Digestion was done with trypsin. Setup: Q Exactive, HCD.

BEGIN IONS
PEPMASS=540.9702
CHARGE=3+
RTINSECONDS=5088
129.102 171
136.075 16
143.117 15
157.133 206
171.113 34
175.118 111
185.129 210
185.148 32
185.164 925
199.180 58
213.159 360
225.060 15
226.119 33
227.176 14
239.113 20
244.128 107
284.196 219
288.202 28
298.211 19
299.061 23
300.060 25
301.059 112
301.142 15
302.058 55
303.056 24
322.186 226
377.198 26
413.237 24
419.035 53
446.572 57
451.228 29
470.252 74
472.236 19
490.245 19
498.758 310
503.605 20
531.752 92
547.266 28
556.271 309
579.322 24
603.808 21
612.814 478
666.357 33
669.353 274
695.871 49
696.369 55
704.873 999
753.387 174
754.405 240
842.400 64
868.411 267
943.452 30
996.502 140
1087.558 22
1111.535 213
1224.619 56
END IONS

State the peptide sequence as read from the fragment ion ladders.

The precursor at m/z 540.9702 with charge 3+ has a neutral mass of 1619.889 Da.

Here is the y series, read from the C-terminus and starting from water plus a proton (19.018):
y1 175.118: +156.100 = R
y2 322.186: +147.068 = F
y3 451.228: +129.042 = E
y4 579.322: +128.094 = K
y5 666.357: +87.035 = S
y6 753.387: +87.030 = S
y7 868.411: +115.024 = D
y8 996.502: +128.091 = K
y9 1111.535: +115.033 = D
y10 1224.619: +113.084 = L/I
Remaining mass between the last y ion and MH+: 396.28 = a gap (residues unknown)

b series, N-terminal end first, starting from the mass of a proton (1.007):
b2 213.159: +212.152 = a gap (could be L/I + V, in either order)
b3 284.196: +71.037 = A

Joining the ladders at b 284.196 and y 1224.619: 113.09 = L/I

Together the steps give (212.152 Da)ALLDKDSSKEFR, with each open stretch written as its mass. L is written for L/I.

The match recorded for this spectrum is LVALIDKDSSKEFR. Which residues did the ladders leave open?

LV weighs 212.152, for the gap of 212.152.
The whole peptide comes to 1619.888 Da, against 1619.889 measured.

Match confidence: very high, 99%
Ions assigned: 143.117 [internal-VA-CO] | 157.133 [internal-AL-CO] | 171.113 [internal-VA] | 175.118 [y1] | 185.129 [internal-AL] | 185.164 [a2] | 199.180 [internal-LI-CO] | 213.159 [b2] | 226.119 [y3++] | 227.176 [internal-LI] | 244.128 [internal-DK] | 284.196 [b3] | 298.211 [internal-ALI] | 322.186 [y2] | 377.198 [y6++] | 413.237 [internal-ALID] | 446.572 [y11+++] | 451.228 [y3] | 470.252 [y12+++] | 472.236 [internal-IDKD] | 490.245 [y8-NH3++] | 498.758 [y8++] | 547.266 [y9-H2O++] | 556.271 [y9++] | 579.322 [y4] | 603.808 [y10-H2O++] | 612.814 [y10++] | 666.357 [y5] | 669.353 [y11++] | 695.871 [y12-H2O++] | 696.369 [y12-H2O++ iso1] | 704.873 [y12++] | 753.387 [y6] | 754.405 [y13++] | 868.411 [y7] | 996.502 [y8] | 1111.535 [y9] | 1224.619 [y10]